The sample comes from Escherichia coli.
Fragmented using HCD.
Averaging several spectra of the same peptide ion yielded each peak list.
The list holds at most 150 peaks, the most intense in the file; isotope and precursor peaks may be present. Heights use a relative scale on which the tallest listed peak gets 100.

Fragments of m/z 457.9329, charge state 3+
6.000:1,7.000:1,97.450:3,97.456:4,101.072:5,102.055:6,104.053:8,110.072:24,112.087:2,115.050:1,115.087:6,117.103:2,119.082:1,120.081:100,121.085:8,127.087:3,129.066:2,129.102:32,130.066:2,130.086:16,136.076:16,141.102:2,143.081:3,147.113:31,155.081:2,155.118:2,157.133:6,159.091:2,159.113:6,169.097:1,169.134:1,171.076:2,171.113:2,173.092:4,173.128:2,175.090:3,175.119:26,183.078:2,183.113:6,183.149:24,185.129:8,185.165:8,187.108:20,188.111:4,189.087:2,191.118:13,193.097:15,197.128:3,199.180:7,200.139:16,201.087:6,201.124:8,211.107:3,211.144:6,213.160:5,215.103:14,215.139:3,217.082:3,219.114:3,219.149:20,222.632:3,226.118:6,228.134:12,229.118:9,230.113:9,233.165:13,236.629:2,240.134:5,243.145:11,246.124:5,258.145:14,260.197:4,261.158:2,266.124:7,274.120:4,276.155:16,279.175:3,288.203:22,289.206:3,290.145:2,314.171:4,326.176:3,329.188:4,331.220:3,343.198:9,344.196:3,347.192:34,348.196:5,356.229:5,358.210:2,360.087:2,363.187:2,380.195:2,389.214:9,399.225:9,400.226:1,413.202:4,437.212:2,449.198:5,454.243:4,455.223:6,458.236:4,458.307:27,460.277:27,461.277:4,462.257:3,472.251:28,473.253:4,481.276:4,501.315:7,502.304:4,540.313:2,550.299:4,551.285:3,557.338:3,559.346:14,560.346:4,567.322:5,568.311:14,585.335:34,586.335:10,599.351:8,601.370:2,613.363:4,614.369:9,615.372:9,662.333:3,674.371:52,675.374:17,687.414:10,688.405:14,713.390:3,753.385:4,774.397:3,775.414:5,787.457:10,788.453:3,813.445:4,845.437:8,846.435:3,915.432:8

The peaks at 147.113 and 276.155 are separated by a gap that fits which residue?
They sit 129.042 apart, and that matches glutamate (E) (residue mass 129.043).

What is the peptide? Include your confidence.
1. NKTQLIDVIAEK (0.99)

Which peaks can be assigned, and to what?
101.072	imm Q
102.055	imm E
129.102	y(1)-H2O
130.086	y(1)-NH3
147.113	y(1)
226.118	b(2)-NH3
236.629	b(4)(2+)
243.145	b(2)
258.145	y(2)-H2O
276.155	y(2)
314.171	internal IAE
343.198	internal TQL
344.196	b(3)
347.192	y(3)
348.196	y(3) M+1
358.210	internal KTQ
399.225	internal DVIA
400.226	internal DVIA M+1
454.243	b(4)-H2O
455.223	b(4)-NH3
460.277	y(4)
461.277	y(4) M+1
472.251	b(4)
473.253	b(4) M+1
540.313	b(10)-NH3(2+)
557.338	a(5)
559.346	y(5)
560.346	y(5) M+1
567.322	b(5)-H2O
568.311	b(5)-NH3
585.335	b(5)
586.335	b(5) M+1
674.371	y(6)
675.374	y(6) M+1
787.457	y(7)
788.453	y(7) M+1
813.445	b(7)

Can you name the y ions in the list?
y1, y2, y3, y4, y5, y6 and y7.

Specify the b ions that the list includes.
b2, b3, b4, b5 and b7.

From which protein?
DNA-binding protein HU-alpha (hupA, P0ACF0), residues 2 to 13.